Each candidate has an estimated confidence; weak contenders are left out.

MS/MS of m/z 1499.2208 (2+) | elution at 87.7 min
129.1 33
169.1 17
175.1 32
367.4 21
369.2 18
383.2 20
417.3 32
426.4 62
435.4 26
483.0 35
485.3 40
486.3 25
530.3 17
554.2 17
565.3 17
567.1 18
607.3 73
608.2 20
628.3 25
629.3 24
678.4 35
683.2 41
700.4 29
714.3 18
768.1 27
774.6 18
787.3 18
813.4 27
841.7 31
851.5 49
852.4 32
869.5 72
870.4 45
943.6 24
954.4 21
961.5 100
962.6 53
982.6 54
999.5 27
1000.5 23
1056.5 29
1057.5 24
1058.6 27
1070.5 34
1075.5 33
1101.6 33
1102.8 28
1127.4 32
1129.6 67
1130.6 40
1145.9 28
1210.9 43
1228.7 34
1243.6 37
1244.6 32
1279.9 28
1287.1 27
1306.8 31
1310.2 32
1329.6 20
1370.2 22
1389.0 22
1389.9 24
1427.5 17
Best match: AAVLSEELWGVGEDGGPSPANPGEAPTFSR
Confidence: fairly confident, 90%
Mods: none
Elemental formula: C131H197N35O46
Calculated mass: 2996.4152 Da
Precursor error: +4.0 ppm
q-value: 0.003
Protein's organism: Mus musculus
Precursor neutral mass: 2996.427 Da
Residues whose order the peaks leave open: A1-E7, V11-S18, P19-A20, P22-E24, P26-S29
Ions assigned:
129.1 33 ?
169.1 17 ?
175.1 32 y1
367.4 21 ?
369.2 18 ?
383.2 20 ?
417.3 32 ?
426.4 62 ?
435.4 26 ?
483.0 35 ?
485.3 40 ?
486.3 25 ?
530.3 17 ?
554.2 17 ?
565.3 17 ?
567.1 18 ?
607.3 73 y5
608.2 20 y5 13C
628.3 25 ?
629.3 24 ?
678.4 35 y6
683.2 41 ?
700.4 29 b7
714.3 18 ?
768.1 27 ?
774.6 18 ?
787.3 18 ?
813.4 27 b8
841.7 31 ?
851.5 49 ?
852.4 32 ?
869.5 72 ?
870.4 45 ?
943.6 24 ?
954.4 21 ?
961.5 100 y9
962.6 53 y9 13C
982.6 54 ?
999.5 27 b9
1000.5 23 ?
1056.5 29 b10
1057.5 24 ?
1058.6 27 ?
1070.5 34 ?
1075.5 33 y10
1101.6 33 ?
1102.8 28 ?
1127.4 32 ?
1129.6 67 ?
1130.6 40 ?
1145.9 28 ?
1210.9 43 ?
1228.7 34 ?
1243.6 37 y12
1244.6 32 y12 13C
1279.9 28 ?
1287.1 27 ?
1306.8 31 ?
1310.2 32 ?
1329.6 20 ?
1370.2 22 ?
1389.0 22 ?
1389.9 24 ?
1427.5 17 ?

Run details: Sample organism: Mus musculus. Conditions of this sample: strain: TX1072 female embryonic stem cell line or derived clone; material: embryonic stem cell nuclear extract; extract: anti-FLAG immunoprecipitation, on-bead digest. The proteins underwent trypsin digestion. Acquisition details: instrument Orbitrap Fusion, fragmentation HCD. Fragments were measured at unit resolution, so match them within 0.5 m/z.